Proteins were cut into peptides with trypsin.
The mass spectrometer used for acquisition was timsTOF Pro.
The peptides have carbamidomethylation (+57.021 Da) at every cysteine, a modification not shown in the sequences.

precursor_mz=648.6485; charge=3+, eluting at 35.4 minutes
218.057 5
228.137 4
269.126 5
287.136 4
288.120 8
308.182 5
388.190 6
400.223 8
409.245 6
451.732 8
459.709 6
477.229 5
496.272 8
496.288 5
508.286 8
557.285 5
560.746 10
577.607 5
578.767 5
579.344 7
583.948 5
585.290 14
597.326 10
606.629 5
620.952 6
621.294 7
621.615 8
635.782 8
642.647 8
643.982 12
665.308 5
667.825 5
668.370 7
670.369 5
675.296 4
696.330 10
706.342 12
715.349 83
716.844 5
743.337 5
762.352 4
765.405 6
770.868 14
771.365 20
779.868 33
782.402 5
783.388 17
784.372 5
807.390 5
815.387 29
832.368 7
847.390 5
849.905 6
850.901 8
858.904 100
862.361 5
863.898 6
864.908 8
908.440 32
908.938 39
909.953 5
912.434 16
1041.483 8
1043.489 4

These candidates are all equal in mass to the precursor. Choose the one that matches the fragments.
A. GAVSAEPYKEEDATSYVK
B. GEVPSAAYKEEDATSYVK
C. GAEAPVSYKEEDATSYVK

Candidate A: GAVSAEPYKEEDATSYVK.

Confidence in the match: 99%
Peak annotations:
y15²⁺ 858.904
y12²⁺ 715.349
y16²⁺+i 908.938
y13²⁺ 779.868
y16²⁺ 908.440
y14²⁺ 815.387
y13-NH3²⁺ 771.365
y7 783.388
y8 912.434
y13-H2O²⁺ 770.868
y10²⁺ 585.290
y12-H2O²⁺ 706.342
y5 597.326
internal SAE 288.120
y9 1041.483
y4 496.272
parent-H2O³⁺ 642.647
y6 668.370
y3 409.245
y15-H2O²⁺ 849.905
b13-H2O²⁺ 665.308
b3 228.137